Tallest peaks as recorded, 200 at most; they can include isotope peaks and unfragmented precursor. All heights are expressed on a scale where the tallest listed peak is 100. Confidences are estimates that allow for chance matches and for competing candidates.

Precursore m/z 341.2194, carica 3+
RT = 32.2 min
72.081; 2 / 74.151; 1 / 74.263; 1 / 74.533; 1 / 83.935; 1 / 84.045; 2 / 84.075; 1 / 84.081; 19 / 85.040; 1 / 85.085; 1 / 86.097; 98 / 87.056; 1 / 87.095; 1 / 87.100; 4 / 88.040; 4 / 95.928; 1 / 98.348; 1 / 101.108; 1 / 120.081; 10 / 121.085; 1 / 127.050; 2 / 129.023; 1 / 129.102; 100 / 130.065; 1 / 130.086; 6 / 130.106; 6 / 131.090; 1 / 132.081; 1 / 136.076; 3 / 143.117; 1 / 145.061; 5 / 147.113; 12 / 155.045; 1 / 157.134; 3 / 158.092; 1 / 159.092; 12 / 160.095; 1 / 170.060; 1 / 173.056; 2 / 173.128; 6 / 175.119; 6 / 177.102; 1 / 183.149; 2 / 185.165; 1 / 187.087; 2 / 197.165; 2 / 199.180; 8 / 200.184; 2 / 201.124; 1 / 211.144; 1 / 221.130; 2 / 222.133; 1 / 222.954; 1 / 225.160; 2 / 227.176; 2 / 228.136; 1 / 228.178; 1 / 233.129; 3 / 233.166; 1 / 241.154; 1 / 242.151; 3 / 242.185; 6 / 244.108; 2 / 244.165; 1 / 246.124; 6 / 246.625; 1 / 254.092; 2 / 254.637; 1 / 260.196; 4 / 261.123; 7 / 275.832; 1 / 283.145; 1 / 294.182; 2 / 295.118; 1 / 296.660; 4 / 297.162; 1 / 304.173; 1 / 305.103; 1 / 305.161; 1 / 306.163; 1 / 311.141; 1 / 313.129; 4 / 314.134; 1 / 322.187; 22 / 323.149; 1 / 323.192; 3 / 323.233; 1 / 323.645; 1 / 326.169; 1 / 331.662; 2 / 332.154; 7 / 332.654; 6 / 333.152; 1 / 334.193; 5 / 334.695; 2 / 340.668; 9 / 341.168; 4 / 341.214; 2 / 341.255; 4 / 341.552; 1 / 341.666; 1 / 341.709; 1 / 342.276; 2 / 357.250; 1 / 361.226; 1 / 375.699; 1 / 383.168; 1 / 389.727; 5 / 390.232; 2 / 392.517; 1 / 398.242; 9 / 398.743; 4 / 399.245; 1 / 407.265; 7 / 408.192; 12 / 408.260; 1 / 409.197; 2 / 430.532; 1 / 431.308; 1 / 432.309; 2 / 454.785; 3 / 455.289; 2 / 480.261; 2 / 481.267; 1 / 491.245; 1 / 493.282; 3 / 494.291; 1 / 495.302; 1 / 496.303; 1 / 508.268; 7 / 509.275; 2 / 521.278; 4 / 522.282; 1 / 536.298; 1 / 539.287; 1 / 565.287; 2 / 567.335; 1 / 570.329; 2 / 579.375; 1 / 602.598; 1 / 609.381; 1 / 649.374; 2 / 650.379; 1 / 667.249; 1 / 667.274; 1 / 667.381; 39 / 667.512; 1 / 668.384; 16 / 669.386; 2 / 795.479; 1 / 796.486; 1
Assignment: IIKPYFLK 99%
Modifications: none | Calculated monoisotopic mass: 1020.6372 Da | Share of listed intensity explained: 67% | Bond coverage: 7 of 7 | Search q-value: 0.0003 | From protein: Receptor expression-enhancing protein (PSYICH_LOCUS10607, A0A9P0CWZ5) | Species: Psylliodes chrysocephalus | Residues whose order the peaks leave open: none
Fragment annotation: {"84.081": "K-NH3 immonium", "85.085": "K-NH3 immonium+i", "86.097": "L/I immonium", "87.100": "L/I immonium+i", "101.108": "K immonium", "120.081": "F immonium", "121.085": "F immonium+i", "129.102": "y1-H2O", "130.086": "y1-NH3", "130.106": "y1-H2O+i", "131.090": "y1-NH3+i", "136.076": "Y immonium", "147.113": "y1", "199.180": "a2", "200.184": "a2+i", "227.176": "b2", "233.129": "int(PY-CO)", "242.185": "y2-H2O", "260.196": "y2", "261.123": "int(PY)", "283.145": "int(YF-CO)", "311.141": "int(YF)", "334.193": "y5^2", "334.695": "y5^2+i", "389.727": "y6-NH3^2", "390.232": "y6-NH3^2+i", "398.242": "y6^2", "398.743": "y6^2+i", "399.245": "y6^2+2i", "407.265": "y3", "408.192": "int(PYF)", "409.197": "int(PYF)+i", "454.785": "y7^2", "455.289": "y7^2+i", "521.278": "int(PYFL)", "522.282": "int(PYFL)+i", "570.329": "y4", "667.381": "y5", "668.384": "y5+i", "669.386": "y5+2i", "795.479": "y6", "796.486": "y6+i"}

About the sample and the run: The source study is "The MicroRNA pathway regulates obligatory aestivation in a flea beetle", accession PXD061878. Species sampled: Psylliodes chrysocephalus. The sample: material: whole body, adult females (pool of 4). Enzyme: trypsin. Spectra from Q Exactive, fragmentation method HCD.